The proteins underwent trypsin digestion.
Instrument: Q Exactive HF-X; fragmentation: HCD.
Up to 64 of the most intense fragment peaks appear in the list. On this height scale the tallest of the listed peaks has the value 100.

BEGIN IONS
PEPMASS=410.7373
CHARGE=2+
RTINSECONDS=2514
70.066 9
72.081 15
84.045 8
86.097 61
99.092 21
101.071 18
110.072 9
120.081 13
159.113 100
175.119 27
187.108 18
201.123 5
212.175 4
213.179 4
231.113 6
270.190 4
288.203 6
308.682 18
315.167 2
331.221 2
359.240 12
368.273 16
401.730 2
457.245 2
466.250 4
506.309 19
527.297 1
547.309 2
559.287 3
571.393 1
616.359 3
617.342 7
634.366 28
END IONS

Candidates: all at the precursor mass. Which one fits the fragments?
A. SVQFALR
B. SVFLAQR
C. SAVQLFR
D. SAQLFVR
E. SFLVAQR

Option A: SVQFALR.

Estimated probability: 99%
Marked peaks:
175.119 y1
288.203 y2
359.240 y3
506.309 y4
634.366 y5
187.108 b2
315.167 b3
270.190 y2-H2O
617.342 y5-NH3
159.113 a2
401.730 precursor-H2O++
72.081 immonium V
84.045 immonium Q-NH3
86.097 immonium L/I
101.071 immonium Q
120.081 immonium F